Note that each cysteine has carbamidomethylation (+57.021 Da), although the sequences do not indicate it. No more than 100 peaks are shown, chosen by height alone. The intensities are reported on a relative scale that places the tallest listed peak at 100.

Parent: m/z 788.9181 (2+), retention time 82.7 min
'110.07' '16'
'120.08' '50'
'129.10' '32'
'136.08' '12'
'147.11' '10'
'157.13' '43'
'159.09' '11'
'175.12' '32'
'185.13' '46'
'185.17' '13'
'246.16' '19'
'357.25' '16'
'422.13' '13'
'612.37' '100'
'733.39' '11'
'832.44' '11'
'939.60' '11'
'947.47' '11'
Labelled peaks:
| m/z | ion |
|---|---|
| 147.11 | y_1 |
| 357.25 | y_3 |
| 612.37 | y_6 |
| 185.13 | b_2 |
| 129.10 | y_1-H2O |
| 157.13 | a_2 |
| 136.08 | imm(Y) |
Possible peptides: {"ALEYM[Oxidation]DLIPGTPLK": "90%"}
Monoisotopic mass: 1575.8218 Da; Error: -0.1 ppm; Share of listed intensity explained: 56%; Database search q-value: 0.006; Observed mass: 1575.822 Da

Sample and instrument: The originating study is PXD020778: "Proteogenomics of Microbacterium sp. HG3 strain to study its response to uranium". The sample under study is from Microbacterium sp. Recorded for this sample: strain: HG3. The protease used was trypsin. Spectra from Q Exactive HF.